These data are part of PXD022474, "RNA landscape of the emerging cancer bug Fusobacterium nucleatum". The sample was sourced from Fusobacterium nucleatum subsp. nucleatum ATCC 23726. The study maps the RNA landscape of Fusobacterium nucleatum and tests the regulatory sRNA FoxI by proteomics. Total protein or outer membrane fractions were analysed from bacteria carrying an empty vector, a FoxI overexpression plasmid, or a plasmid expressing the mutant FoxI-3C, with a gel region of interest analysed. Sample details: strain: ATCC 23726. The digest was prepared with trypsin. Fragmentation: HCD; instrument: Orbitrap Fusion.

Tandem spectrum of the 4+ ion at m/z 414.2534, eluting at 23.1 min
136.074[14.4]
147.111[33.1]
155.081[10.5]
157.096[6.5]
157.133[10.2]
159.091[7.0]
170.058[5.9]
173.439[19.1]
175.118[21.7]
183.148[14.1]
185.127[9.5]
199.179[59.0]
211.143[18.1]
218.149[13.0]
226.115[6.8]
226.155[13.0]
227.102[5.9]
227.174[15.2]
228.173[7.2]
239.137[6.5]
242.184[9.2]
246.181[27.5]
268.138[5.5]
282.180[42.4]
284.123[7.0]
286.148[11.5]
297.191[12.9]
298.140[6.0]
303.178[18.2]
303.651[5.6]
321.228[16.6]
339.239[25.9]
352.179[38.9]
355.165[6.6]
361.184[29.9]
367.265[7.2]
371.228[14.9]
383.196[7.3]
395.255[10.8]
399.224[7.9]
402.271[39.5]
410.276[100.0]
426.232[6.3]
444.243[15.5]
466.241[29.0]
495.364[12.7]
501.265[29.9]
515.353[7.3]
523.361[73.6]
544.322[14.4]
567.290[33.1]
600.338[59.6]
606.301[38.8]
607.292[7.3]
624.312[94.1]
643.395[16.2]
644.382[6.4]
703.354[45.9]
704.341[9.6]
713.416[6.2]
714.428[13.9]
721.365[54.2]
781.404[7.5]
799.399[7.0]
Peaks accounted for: y1 +K (147.111), y2 +V (246.181), y4 +GV (402.271), y5 +L (515.353), b2 +LK (242.184), b3 +E (371.228)
Top candidate: LKEIANNKEVLGVVK (high)
Monoisotopic mass: 1652.9825 Da; Mass error: +1.2 ppm; From protein: Alanine racemase (alr, D5RC99); Residues: 19-33; Precursor neutral mass: 1652.984 Da